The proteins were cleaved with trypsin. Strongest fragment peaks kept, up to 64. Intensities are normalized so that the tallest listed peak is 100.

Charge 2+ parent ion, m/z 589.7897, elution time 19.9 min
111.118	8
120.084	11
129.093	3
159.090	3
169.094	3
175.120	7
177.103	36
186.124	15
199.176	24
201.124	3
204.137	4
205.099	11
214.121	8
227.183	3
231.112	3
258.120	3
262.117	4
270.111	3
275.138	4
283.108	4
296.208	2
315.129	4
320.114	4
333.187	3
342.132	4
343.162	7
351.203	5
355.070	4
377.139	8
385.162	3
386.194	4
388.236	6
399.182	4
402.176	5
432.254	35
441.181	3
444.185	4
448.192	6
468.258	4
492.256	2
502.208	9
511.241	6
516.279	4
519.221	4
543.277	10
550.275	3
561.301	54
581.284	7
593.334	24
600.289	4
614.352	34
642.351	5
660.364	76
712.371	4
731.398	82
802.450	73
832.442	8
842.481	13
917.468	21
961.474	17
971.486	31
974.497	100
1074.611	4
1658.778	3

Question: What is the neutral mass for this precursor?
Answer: That works out to 1177.565 Da: (m/z − 1.00728) × 2.

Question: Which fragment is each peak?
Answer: y1 +R = 175.12; y4 +GTV = 432.25; y5 +E = 561.30; y6 +V = 660.36; y7 +A = 731.40; y8 +A = 802.45; y9 +D = 917.47; y10 +G = 974.50; b2 +GF = 205.10; b3 +G = 262.12; b4 +D = 377.14; b5 +A = 448.19; b6 +A = 519.22; y6-H2O = 642.35; b7-H2O = 600.29; a2 = 177.10; p-NH3^2+ = 581.28; internal-TV = 201.12; internal-GDAA = 315.13

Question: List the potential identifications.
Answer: GFGDAAVEGTVR - 99%

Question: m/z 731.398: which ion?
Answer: That's y7 at m/z 731.398, in other words the last 7 residues (AVEGTVR), charge 1+.

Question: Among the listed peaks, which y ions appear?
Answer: y1, y4, y5, y6, y7, y8, y9 and y10.